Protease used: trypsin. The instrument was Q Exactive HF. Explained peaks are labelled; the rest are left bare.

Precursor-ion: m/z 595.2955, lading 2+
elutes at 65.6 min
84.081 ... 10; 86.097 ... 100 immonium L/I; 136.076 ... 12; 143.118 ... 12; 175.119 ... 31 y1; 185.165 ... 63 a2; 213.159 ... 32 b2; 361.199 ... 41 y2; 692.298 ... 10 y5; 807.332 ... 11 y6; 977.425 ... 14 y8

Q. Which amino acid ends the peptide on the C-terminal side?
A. Arginine, R.

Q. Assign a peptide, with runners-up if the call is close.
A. IVAVDTDDWR (0.99)